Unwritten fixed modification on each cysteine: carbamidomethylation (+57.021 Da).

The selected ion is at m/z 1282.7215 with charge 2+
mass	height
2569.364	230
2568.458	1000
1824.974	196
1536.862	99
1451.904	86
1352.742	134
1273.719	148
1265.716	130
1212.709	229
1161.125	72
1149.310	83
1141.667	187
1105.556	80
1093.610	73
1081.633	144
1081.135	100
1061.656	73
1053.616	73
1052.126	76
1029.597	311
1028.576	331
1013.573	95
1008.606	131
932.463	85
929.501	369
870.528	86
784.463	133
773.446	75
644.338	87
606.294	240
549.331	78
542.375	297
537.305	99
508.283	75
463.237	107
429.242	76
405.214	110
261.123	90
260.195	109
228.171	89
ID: SAFVGSGPLLVLAAPTAVEGGEPAILK
Probability: 0.90
Molecular formula: C118H194N28O35
Theoretical neutral mass: 2563.4261 Da
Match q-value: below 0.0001
Protein: Peptidase, M16 family (CCNA_02721, A0A0H3CCX1)
Residues whose order the peaks leave open: S1-V4, P8-L10, A14-E19, G20-I25, L26-K27
Matched peaks:
m/z 260.195: y2
m/z 405.214: b4
m/z 606.294: b7
m/z 784.463: y8
m/z 929.501: b10
m/z 1008.606: y21^2
m/z 1028.576: b11
m/z 1052.126: y22^2
m/z 1141.667: b12
m/z 1212.709: b13
m/z 1265.716: b14-18
m/z 1273.719: parent-18^2
m/z 1352.742: y14
m/z 1536.862: y16

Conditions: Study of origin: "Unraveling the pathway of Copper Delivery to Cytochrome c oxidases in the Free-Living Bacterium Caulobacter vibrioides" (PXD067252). The sample under study is from Caulobacter vibrioides NA1000. Digestion was done with trypsin. Data were collected on timsTOF Pro.